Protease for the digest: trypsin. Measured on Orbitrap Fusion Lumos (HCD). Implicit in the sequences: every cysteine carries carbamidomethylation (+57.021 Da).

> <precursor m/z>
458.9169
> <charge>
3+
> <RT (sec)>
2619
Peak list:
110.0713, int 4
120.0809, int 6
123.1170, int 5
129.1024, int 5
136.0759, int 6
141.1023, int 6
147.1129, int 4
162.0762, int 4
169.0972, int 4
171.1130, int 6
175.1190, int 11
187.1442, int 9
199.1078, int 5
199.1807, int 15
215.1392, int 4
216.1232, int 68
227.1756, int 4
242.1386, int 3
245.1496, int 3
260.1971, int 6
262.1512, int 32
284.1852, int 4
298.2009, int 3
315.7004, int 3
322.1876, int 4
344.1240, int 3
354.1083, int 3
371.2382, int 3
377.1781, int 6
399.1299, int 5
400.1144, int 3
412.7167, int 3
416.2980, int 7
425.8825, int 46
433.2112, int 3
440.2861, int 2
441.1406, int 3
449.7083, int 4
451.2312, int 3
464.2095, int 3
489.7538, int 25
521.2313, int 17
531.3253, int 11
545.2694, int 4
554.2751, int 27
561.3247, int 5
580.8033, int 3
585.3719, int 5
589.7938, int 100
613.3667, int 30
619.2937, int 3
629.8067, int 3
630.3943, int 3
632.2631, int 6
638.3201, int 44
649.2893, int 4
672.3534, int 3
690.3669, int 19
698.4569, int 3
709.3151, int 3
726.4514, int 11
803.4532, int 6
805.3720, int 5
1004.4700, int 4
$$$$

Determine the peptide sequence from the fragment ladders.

Neutral mass 1373.729 Da (precursor m/z 458.9169, 3+).

y ions in order from the C-terminus, measured from water plus a proton (19.018):
y1 175.1190: +156.1012 = R
y2 262.1512: +87.0322 = S
y3 377.1781: +115.0269 = maybe D
y4 464.2095: +87.0314 = S
y5 521.2313: +57.0218 = G
y6 649.2893: +128.0580 = Q
Remaining mass between the last y ion and MH+: 725.45 = a gap (residues unknown)

b ions read from the N-terminal end; the starting point is a proton (1.007):
b2 215.1392: +214.1319 = possibly L/I + T
b3 371.2382: +156.0990 = R
b5 613.3667: +242.1285 = possibly E + L/I, or K + N
b6 726.4514: +113.0847 = L/I

These singly charged ions give only part of the sequence: [214.1319 Da]R[242.1285 Da]LQGS[115.0269 Da]SR. Leu and Ile weigh the same, so both are written L.

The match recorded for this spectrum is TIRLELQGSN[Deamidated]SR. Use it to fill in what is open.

214.1319: TI, 214.132 by calculation
242.1285: LE, 242.127 by calculation
115.0269: N[Deamidated], 115.027 by calculation
Its calculated mass is 1373.726 Da, and the precursor gives 1373.729.

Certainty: 99%
Assignments: {"175.1190": "y1+ +R", "262.1512": "y2+ +S", "377.1781": "y3+ +N[Deamidated]", "464.2095": "y4+ +S", "521.2313": "y5+ +G", "649.2893": "y6+ +Q", "580.8033": "y10++", "215.1392": "b2+ +TI", "371.2382": "b3+ +R", "613.3667": "b5+ +LE", "726.4514": "b6+ +L", "632.2631": "y6-NH3+", "187.1442": "a2+", "585.3719": "a5+", "698.4569": "a6+"}